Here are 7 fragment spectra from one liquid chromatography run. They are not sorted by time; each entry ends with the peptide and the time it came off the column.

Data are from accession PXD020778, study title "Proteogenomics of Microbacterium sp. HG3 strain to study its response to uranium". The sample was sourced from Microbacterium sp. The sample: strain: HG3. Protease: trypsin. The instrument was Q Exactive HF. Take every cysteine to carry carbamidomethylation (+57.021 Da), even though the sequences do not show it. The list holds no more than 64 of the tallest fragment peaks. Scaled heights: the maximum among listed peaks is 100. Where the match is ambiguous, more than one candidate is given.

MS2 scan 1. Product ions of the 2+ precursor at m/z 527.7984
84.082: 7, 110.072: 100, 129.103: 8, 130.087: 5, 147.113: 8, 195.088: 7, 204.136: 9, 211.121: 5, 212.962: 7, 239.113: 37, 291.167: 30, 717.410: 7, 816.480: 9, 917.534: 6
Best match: HTVVVEVSGK
Certainty: 99%
Fragment matches:
| m/z | ion |
|---|---|
| 84.082 | Imm-K-NH3 |
| 110.072 | Imm-H |
| 129.103 | y1-H2O |
| 130.087 | y1-NH3 |
| 147.113 | y1 |
| 204.136 | y2 |
| 211.121 | a2 |
| 239.113 | b2 |
| 291.167 | y3 |
| 717.410 | y7 |
| 816.480 | y8 |
| 917.534 | y9 |
Recorded at 8.6 min

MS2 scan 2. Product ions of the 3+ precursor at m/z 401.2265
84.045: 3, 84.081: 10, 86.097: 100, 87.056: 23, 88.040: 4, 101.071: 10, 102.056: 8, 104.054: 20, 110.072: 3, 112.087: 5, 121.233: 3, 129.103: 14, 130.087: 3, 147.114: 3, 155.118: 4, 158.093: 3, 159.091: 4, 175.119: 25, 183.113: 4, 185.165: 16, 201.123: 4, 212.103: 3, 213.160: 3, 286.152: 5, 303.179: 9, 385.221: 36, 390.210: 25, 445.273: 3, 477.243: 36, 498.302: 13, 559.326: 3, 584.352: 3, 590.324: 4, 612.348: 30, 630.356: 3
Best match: RIDINLSSQR
Certainty: 99%
Fragment matches:
| m/z | ion |
|---|---|
| 84.045 | Imm-Q-NH3 |
| 86.097 | Imm-L/I |
| 87.056 | Imm-N |
| 88.040 | Imm-D |
| 101.071 | Imm-Q |
| 112.087 | Imm-R-NH3 |
| 158.093 | y1-NH3 |
| 175.119 | y1 |
| 183.113 | internal LS-H2O |
| 201.123 | internal LS |
| 286.152 | y2-NH3 |
| 303.179 | y2 |
| 385.221 | b3 |
| 390.210 | y3 |
| 477.243 | y4 |
| 498.302 | b4 |
| 584.352 | a5 |
| 590.324 | y5 |
| 612.348 | b5 |
Recorded at 28.9 min

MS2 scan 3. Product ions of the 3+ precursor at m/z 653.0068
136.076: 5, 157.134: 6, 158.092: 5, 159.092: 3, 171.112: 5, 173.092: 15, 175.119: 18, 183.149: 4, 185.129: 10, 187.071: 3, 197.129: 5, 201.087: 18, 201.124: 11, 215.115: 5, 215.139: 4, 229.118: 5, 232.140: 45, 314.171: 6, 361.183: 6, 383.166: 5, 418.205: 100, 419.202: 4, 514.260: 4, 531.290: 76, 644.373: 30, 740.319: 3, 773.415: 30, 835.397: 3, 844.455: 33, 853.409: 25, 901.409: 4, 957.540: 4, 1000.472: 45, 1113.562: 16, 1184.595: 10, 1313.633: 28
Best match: VEESHTGLFLAEILGEGR
Certainty: 99%
Fragment matches:
| m/z | ion |
|---|---|
| 157.134 | internal LA-CO |
| 158.092 | y1-NH3 |
| 171.112 | internal GL |
| 173.092 | internal AE-CO |
| 175.119 | y1 |
| 185.129 | internal LA |
| 187.071 | internal GE |
| 201.087 | internal AE |
| 201.124 | a2 |
| 215.115 | y2-NH3 |
| 229.118 | b2 |
| 232.140 | y2 |
| 314.171 | internal LAE |
| 361.183 | y3 |
| 383.166 | internal SHTG |
| 418.205 | y4 |
| 514.260 | y5-NH3 |
| 531.290 | y5 |
| 644.373 | y6 |
| 740.319 | b7 |
| 773.415 | y7 |
| 835.397 | b8-H2O |
| 844.455 | y8 |
| 853.409 | b8 |
| 957.540 | y9 |
| 1000.472 | b9 |
| 1113.562 | b10 |
| 1184.595 | b11 |
| 1313.633 | b12 |
Recorded at 94.0 min

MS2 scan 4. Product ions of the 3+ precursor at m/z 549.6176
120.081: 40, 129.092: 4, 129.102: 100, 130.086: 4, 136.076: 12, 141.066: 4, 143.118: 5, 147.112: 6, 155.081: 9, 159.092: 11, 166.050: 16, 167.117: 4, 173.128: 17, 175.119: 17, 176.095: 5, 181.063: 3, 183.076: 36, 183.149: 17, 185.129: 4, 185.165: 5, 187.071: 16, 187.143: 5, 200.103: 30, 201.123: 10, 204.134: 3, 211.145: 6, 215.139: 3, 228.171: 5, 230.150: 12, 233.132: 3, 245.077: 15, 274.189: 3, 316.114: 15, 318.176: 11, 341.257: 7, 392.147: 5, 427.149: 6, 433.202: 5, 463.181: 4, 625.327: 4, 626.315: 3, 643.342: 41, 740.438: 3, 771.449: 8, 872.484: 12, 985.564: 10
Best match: AQADEFLTKPLDNGK
Certainty: 99%
Fragment matches:
| m/z | ion |
|---|---|
| 120.081 | Imm-F |
| 129.102 | y1-H2O |
| 130.086 | y1-NH3 |
| 147.112 | y1 |
| 183.076 | b2-NH3 |
| 200.103 | b2 |
| 204.134 | y2 |
| 316.114 | internal ADE |
| 318.176 | y3 |
| 392.147 | internal DEF |
| 433.202 | y4 |
| 463.181 | internal ADEF |
| 625.327 | y6-H2O |
| 626.315 | y6-NH3 |
| 643.342 | y6 |
| 872.484 | y8 |
| 985.564 | y9 |
Recorded at 44.6 min

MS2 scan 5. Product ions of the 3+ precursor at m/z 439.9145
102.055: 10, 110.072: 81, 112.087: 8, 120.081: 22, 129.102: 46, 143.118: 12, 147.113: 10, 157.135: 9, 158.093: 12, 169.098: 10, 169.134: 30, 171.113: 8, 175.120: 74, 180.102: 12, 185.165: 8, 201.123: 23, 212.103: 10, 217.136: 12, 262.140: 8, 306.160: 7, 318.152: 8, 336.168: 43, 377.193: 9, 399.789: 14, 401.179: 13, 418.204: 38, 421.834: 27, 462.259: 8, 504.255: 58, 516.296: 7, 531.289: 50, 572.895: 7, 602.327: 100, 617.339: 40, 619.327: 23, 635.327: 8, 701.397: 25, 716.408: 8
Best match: PTHPAIVALQDR
Certainty: 99%
Fragment matches:
| m/z | ion |
|---|---|
| 110.072 | Imm-H |
| 112.087 | Imm-R-NH3 |
| 158.093 | y1-NH3 |
| 169.098 | internal PA |
| 171.113 | a2 |
| 175.120 | y1 |
| 318.152 | b3-H2O |
| 336.168 | b3 |
| 401.179 | y3-NH3 |
| 418.204 | y3 |
| 504.255 | b5 |
| 531.289 | y4 |
| 602.327 | y5 |
| 617.339 | b6 |
| 701.397 | y6 |
| 716.408 | b7 |
Recorded at 28.3 min

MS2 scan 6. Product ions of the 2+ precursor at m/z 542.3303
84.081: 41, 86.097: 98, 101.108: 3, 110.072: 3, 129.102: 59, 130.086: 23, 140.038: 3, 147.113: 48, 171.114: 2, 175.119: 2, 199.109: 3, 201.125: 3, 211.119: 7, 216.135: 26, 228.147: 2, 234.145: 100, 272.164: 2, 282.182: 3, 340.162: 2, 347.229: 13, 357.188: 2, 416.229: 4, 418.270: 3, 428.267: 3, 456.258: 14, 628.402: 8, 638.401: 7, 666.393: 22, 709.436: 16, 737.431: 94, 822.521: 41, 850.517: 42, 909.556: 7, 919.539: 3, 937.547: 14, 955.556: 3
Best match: AREVPLAISK
Certainty: 99%
Fragment matches:
| m/z | ion |
|---|---|
| 84.081 | Imm-K-NH3 |
| 86.097 | Imm-L/I |
| 101.108 | Imm-K |
| 129.102 | y1-H2O |
| 130.086 | y1-NH3 |
| 147.113 | y1 |
| 201.125 | internal IS |
| 211.119 | b2-NH3 |
| 216.135 | y2-H2O |
| 228.147 | b2 |
| 234.145 | y2 |
| 282.182 | internal PLA |
| 340.162 | b3-NH3 |
| 347.229 | y3 |
| 357.188 | b3 |
| 418.270 | y4 |
| 456.258 | b4 |
| 628.402 | y6 |
| 638.401 | a6 |
| 666.393 | b6 |
| 709.436 | a7 |
| 737.431 | b7 |
| 822.521 | a8 |
| 850.517 | b8 |
| 909.556 | a9 |
| 919.539 | b9-H2O |
| 937.547 | b9 |
Recorded at 22.5 min

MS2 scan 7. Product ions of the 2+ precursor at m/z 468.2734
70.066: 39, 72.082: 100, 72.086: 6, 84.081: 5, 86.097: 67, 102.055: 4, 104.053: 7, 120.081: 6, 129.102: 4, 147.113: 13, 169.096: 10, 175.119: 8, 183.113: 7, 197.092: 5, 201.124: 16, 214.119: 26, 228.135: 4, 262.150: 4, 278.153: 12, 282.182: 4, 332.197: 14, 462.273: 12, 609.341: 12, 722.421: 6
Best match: VNIFALMK
Certainty: 99%
Fragment matches:
| m/z | ion |
|---|---|
| 72.082 | Imm-V |
| 84.081 | Imm-K-NH3 |
| 86.097 | Imm-L/I |
| 104.053 | Imm-M |
| 120.081 | Imm-F |
| 129.102 | y1-H2O |
| 147.113 | y1 |
| 197.092 | b2-NH3 |
| 214.119 | b2 |
| 228.135 | internal NI |
| 278.153 | y2 |
| 332.197 | internal IFA |
| 462.273 | y4 |
| 609.341 | y5 |
| 722.421 | y6 |
Recorded at 85.2 min